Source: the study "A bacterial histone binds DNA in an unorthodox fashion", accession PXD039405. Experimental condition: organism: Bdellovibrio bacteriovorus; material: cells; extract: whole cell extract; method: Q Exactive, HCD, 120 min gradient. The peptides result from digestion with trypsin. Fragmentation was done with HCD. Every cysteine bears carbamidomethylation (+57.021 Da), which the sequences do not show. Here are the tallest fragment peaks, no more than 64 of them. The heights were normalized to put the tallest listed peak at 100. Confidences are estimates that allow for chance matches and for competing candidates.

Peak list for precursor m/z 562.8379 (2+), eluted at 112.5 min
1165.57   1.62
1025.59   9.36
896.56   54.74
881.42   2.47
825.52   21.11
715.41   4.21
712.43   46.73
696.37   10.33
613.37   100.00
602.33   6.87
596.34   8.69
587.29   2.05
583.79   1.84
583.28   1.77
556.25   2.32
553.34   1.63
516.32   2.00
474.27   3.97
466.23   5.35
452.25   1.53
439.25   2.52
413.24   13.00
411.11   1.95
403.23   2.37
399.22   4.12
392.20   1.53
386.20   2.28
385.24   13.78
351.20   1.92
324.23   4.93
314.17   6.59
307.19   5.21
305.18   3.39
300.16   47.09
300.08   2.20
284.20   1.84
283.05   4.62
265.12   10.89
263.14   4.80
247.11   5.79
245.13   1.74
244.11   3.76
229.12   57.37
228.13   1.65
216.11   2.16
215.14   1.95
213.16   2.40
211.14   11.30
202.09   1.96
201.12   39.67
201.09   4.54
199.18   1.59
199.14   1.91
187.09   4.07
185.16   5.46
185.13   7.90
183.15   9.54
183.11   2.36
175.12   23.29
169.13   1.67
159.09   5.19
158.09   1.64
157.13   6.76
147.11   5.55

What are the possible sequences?
VEAIVPILDR [99%]

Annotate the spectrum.
175.12 → y1
403.23 → y3
516.32 → y4
613.37 → y5
307.19 → y5^2
712.43 → y6
825.52 → y7
896.56 → y8
1025.59 → y9
229.12 → b2
300.16 → b3
413.24 → b4
158.09 → y1-NH3
386.20 → y3-NH3
596.34 → y5-NH3
201.12 → a2
385.24 → a4
157.13 → internal AI-CO
183.15 → internal PI-CO
185.13 → internal AI
185.16 → internal IV-CO
201.09 → internal EA
211.14 → internal PI
213.16 → internal IV
284.20 → internal AIV
314.17 → internal EAI
324.23 → internal PIL
439.25 → internal PILD

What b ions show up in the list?
b2, b3 and b4.

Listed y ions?
y1, y3, y4, y5, y6, y7, y8 and y9.

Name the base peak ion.
m/z: 613.37 | Ion: y5 | Description: the last 5 residues (PILDR), charge 1+

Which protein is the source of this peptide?
Polyphosphate kinase (ppk, Q6MP55, Bdellovibrio bacteriovorus), residues 650 to 659.